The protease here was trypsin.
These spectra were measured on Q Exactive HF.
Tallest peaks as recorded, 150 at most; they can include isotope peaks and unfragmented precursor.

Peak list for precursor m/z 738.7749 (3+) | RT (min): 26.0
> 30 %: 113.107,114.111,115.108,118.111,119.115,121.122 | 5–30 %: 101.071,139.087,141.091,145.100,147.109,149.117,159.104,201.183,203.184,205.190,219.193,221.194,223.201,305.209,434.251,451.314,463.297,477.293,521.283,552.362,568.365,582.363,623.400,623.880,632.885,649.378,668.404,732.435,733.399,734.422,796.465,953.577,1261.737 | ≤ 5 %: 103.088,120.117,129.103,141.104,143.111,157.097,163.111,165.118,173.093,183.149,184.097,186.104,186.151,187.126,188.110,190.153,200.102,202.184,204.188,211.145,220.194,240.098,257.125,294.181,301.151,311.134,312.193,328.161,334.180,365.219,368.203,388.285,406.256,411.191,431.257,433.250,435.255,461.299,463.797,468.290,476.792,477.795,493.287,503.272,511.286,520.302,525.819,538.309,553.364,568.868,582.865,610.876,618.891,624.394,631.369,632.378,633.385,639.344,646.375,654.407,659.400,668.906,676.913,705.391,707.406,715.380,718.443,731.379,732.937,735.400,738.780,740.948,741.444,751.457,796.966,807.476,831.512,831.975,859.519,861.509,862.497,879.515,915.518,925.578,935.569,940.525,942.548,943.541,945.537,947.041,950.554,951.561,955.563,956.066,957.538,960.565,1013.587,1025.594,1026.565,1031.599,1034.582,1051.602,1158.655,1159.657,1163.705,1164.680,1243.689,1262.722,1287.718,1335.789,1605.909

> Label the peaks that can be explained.
m/z 451.314: y1
m/z 552.362: y2
m/z 623.400: y3
m/z 751.457: y4
m/z 879.515: y5
m/z 950.554: y6
m/z 1051.602: y7
m/z 1164.680: y8
m/z 1261.737: y9
m/z 631.369: y9++
m/z 434.251: b1
m/z 521.283: b2
m/z 953.577: b3
m/z 477.293: b3++
m/z 525.819: b4++
m/z 1163.705: b5
m/z 582.363: b5++
m/z 632.885: b6++
m/z 1335.789: b7
m/z 668.404: b7++
m/z 732.435: b8++
m/z 796.465: b9++
m/z 831.975: b10++
m/z 734.422: y4-NH3
m/z 861.509: y5-H2O
m/z 862.497: y5-NH3
m/z 431.257: y5-H2O++
m/z 1034.582: y7-NH3
m/z 503.272: b2-H2O
m/z 935.569: b3-H2O
m/z 468.290: b3-H2O++
m/z 623.880: b6-H2O++
m/z 659.400: b7-H2O++
m/z 406.256: a1
m/z 493.287: a2
m/z 925.578: a3
m/z 301.151: internal TAQ
m/z 328.161: internal AQQ
m/z 511.286: internal PLTAQ
m/z 639.344: internal PLTAQQ
m/z 101.071: imm. Q
m/z 305.209: intact tag
m/z 113.107: tag reporter
m/z 114.111: tag reporter
m/z 115.108: tag reporter
m/z 118.111: tag reporter
m/z 119.115: tag reporter
m/z 120.117: tag reporter
m/z 121.122: tag reporter
m/z 435.255: b1 M+1
m/z 477.795: b3++ M+1
m/z 553.364: y2 M+1
m/z 582.865: b5++ M+1
m/z 633.385: b6++ M+1
m/z 668.906: b7++ M+1
m/z 732.937: b8++ M+1
m/z 796.966: b9++ M+1
m/z 951.561: y6 M+1

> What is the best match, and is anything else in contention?
[iTRAQ8plex]-ESK[iTRAQ8plex]PLTAQQATK[iTRAQ8plex]
How sure: 0.99
Not ruled out: n/a

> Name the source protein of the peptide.
Fibronectin (FN1, A0A8C2PDG4), residues 1027 to 1038.

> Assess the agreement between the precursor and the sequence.
Expected m/z 738.7789; deviation -5.4 ppm.

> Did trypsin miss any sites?
No.